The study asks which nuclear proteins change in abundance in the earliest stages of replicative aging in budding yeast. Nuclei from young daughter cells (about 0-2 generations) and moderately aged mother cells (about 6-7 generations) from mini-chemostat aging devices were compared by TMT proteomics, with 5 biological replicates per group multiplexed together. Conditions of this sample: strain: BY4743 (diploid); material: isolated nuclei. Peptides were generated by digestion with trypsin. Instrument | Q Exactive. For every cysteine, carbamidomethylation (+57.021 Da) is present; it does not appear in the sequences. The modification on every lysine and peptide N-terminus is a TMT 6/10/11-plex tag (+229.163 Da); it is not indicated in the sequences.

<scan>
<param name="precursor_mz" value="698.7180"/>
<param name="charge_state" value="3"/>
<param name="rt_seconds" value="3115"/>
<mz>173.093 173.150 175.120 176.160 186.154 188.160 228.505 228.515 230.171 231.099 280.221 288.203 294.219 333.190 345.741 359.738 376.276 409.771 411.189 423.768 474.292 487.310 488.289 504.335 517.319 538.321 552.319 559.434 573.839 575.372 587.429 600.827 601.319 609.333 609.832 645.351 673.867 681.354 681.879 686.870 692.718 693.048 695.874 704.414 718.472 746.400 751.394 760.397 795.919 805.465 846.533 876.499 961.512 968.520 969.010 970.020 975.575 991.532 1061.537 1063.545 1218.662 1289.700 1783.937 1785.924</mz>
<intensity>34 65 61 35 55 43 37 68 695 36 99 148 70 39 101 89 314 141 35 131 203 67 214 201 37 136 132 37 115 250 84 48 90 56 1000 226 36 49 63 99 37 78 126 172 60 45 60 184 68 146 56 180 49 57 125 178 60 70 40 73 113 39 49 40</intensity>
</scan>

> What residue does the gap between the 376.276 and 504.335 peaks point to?
Between the peaks lies a gap of 128.059, matching glutamine (Q), for which the residue mass is 128.059.

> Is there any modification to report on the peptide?
None.

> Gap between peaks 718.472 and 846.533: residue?
The gap comes to 128.061. The residue that fits is glutamine (Q), residue mass 128.059.

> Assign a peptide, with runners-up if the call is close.
#1 KMQEQDATEAQK [very high]

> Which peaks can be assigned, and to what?
173.093 (AT internal) | 230.171 (intact tag) | 231.099 (TE internal) | 294.219 (b1++) | 359.738 (b2++) | 376.276 (y1+) | 423.768 (b3++) | 487.310 (y2-NH3+) | 488.289 (b4++) | 504.335 (y2+) | 552.319 (b5++) | 559.434 (a1+) | 575.372 (y3+) | 587.429 (b1+) | 600.827 (b6-H2O++) | 601.319 (b6-NH3++) | 609.832 (b6++) | 645.351 (b7++) | 686.870 (b8-H2O++) | 692.718 (precursor-H2O+++) | 693.048 (precursor-NH3+++) | 695.874 (b8++) | 704.414 (y4+) | 718.472 (b2+) | 751.394 (b9-H2O++) | 760.397 (b9++) | 795.919 (b10++) | 805.465 (y5+) | 846.533 (b3+) | 876.499 (y6+) | 975.575 (b4+) | 991.532 (y7+) | 1218.662 (b6+) | 1289.700 (b7+)

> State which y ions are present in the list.
y1, y2, y3, y4, y5, y6 and y7.

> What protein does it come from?
rRNA-processing protein EBP2 (EBP2, P36049), residues 90 to 101.

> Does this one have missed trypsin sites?
1; cleavage was missed after K1.

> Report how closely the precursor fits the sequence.
Theory gives m/z 698.7205; the error is then -3.5 ppm.